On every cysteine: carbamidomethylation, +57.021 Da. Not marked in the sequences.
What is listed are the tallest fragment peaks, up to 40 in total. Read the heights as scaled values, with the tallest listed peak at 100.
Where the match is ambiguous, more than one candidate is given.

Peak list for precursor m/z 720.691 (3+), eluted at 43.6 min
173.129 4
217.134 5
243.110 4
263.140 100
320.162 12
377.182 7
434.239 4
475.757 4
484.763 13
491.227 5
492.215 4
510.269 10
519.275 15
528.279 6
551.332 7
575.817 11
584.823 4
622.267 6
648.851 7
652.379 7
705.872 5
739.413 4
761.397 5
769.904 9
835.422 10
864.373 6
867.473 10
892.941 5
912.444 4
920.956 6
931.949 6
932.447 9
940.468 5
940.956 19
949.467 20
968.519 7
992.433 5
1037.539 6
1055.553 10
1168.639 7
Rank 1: RPPSITSQTSLQNQMNGGPF
Assignment confidence: secure, 99%
PTMs: none
Calculated mass: 2159.0430 Da
Intensity explained: 88%
From protein: Abl interactor 2 (ABI2, Q9NYB9)
Residues: 373-392
Taxon: Homo sapiens
Neutral mass: 2159.051 Da
What each peak is: QN internal (243.110); y(2) (263.140); y(3) (320.162); y(4) (377.182); b(8)^2+ (434.239); b(9)-H2O^2+ (475.757); b(9)^2+ (484.763); y(5) (491.227); b(10)-H2O^2+ (519.275); b(10)^2+ (528.279); b(5) (551.332); b(11)-H2O^2+ (575.817); b(11)^2+ (584.823); y(6) (622.267); b(12)^2+ (648.851); b(6) (652.379); b(13)^2+ (705.872); b(7) (739.413); b(14)^2+ (769.904); b(15)^2+ (835.422); y(8) (864.373); b(8) (867.473); b(17)-NH3^2+ (912.444); b(17)^2+ (920.956); b(18)-H2O^2+ (940.468); b(18)-NH3^2+ (940.956); b(18)^2+ (949.467); b(9) (968.519); y(9) (992.433); b(10)-H2O (1037.539); b(10) (1055.553); b(11) (1168.639)

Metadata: The sample analysed here came from Homo sapiens. Fragmentation mode: HCD.